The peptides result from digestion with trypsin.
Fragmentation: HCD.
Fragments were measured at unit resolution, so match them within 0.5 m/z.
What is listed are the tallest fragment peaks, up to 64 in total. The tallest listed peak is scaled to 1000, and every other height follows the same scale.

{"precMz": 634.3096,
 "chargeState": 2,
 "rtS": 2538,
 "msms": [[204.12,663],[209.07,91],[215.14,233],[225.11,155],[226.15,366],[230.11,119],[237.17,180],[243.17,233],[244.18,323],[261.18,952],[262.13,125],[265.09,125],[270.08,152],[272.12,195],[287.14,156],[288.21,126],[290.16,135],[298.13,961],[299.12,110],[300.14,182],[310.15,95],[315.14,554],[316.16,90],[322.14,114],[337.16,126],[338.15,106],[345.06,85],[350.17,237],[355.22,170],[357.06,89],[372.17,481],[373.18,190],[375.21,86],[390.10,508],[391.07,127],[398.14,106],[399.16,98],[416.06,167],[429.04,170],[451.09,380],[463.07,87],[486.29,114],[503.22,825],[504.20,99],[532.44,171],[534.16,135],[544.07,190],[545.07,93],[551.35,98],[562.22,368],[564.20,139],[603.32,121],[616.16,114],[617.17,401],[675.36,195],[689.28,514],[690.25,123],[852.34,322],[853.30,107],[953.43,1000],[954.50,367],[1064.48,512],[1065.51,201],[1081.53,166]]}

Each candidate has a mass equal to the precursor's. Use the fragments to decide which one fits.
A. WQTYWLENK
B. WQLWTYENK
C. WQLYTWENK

A, i.e. WQTYWLENK. b and y ion matches: 10 for A, 5 for B and 6 for C.

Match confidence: 0.99
Fragment ions:
ion	m/z
y_7	953.43
b_2-NH3	298.13
y_2	261.18
y_4	503.22
b_2	315.14
y_5	689.28
y_3	390.10
y_3-H2O	372.17
b_4-NH3	562.22
y_7 isotope	954.50
y_6	852.34
y_2-H2O or y_4-H2O++	243.17
b_3	416.06
y_8	1081.53
a_2	287.14
y_3 isotope	391.07
y_5 isotope	690.25
y_6 isotope	853.30
b_3-H2O	398.14
y_4 isotope	504.20